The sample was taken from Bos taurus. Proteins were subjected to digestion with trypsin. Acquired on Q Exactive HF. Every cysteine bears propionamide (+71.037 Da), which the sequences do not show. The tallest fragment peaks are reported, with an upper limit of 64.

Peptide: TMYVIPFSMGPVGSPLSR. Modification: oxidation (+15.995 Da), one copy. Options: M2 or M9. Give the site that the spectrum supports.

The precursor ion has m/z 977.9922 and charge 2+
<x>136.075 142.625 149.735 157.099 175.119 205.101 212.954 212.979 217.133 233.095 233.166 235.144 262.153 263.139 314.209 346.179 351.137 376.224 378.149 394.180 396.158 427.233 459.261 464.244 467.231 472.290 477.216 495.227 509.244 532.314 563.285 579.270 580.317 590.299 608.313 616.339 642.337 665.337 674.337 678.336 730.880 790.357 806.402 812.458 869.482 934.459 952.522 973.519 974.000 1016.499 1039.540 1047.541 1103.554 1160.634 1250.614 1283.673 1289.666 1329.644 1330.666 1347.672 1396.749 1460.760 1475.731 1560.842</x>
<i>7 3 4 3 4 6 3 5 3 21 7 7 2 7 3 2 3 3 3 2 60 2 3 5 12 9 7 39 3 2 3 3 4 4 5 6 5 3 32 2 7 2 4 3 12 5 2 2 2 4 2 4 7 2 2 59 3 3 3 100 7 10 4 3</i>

Localization to M9 is in line with b3 at 396.158, b4 at 495.227 and y13 at 1347.672; localization to M2 is not. Site assignment: M9 (TMYVIPFSM(ox)GPVGSPLSR).

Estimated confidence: high
Marked peaks: y13 at 1347.67, b3 at 396.16, y13-64 at 1283.67, b4 at 495.23, y13(2+) at 674.34, b2 at 233.10, a4 at 467.23, y9 at 869.48, y14 at 1460.76, y4 at 472.29, immonium Y at 136.08, internal YV at 263.14, y14(2+) at 730.88, b4-18 at 477.22, y14-64 at 1396.75, y11 at 1103.55, internal YV-28 at 235.14, a2 at 205.10, y6 at 616.34, b5 at 608.31, y13-64(2+) at 642.34, a5 at 580.32, y1 at 175.12, b5-18 at 590.30, y10 at 1016.50, internal YVI at 376.22, y13-18(2+) at 665.34, y8 at 812.46, y13-17 at 1330.67, b3-18 at 378.15, y13-18 at 1329.64, internal VG at 157.10, internal MYV at 394.18, y12 at 1250.61, y2 at 262.15, y10-64 at 952.52
Apparently also in the isolation window: FLEQQNQVLQTKWELLQQVDTSTR/3 at m/z 978.18, with y4 at 464.24, y5 at 579.27, y6 at 678.34, y7 at 806.40, y8 at 934.46, y9 at 1047.54, y11 at 1289.67